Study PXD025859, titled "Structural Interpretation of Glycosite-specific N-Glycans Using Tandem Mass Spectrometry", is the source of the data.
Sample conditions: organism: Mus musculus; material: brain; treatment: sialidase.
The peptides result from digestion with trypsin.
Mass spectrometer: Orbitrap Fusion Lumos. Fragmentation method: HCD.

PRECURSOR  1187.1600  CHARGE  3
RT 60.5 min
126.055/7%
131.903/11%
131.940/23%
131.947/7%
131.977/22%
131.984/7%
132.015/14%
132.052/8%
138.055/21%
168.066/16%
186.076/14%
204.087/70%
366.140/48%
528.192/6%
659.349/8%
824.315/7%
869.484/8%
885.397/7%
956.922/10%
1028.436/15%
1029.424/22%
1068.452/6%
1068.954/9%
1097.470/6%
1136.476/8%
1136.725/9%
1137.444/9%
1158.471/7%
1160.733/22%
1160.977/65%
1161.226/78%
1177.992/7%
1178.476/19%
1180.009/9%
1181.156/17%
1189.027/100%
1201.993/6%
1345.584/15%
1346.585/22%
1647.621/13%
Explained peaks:
- y(13)++, 824.315
- b(18)++, 956.922
- b(9)+, 1029.424
- y(20)++, 1137.444
- b(10)+, 1158.471
- precursor-H2O+++, 1181.156
- y(13)+, 1647.621
Leading candidate: TPGDFNYAYQ(+0.98)KPENAAGSPDEEDYDYESQ(+0.98)EK
Probability correct: 0.40
Alternatives: TPGDFN(+0.98)YAYQKPENAAGSPDEEDYDYESQ(+0.98)EK, probability 0.10